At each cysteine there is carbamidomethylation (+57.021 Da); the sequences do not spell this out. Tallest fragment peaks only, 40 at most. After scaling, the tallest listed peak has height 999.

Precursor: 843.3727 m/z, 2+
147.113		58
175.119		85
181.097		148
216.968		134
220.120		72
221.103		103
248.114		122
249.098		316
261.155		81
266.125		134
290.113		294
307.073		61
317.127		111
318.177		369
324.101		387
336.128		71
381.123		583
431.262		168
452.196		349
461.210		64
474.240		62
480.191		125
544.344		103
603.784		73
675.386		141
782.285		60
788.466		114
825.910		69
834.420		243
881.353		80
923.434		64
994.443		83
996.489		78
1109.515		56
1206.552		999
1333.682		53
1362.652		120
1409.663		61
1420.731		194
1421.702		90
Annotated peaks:
m/z 1206.552: y10
m/z 381.123: b3
m/z 324.101: b2
m/z 452.196: a4
m/z 480.191: b4
m/z 1362.652: y12
m/z 317.127: int(CGV)
m/z 175.119: y1
m/z 603.784: y10++
m/z 923.434: y7
m/z 461.210: y4
ID: YCGVPGEYWLGNDR
Confidence in the match: 0.99
Close rivals: none
Mods: only the fixed ones; Chemical formula: C75H104N20O23S; Precursor mass error: +0.3 ppm; Cleavages seen: 6 of 13; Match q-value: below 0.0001; Organism: Bos taurus; Neutral mass: 1684.731 Da

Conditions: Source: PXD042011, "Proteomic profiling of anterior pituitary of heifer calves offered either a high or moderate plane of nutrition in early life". The sample was taken from Bos taurus. Experimental condition: material: anterior pituitary; treatment: high plane of nutrition; time: 21 weeks of age. Proteolysis: trypsin. MS instrument: Q Exactive HF | fragmentation: HCD.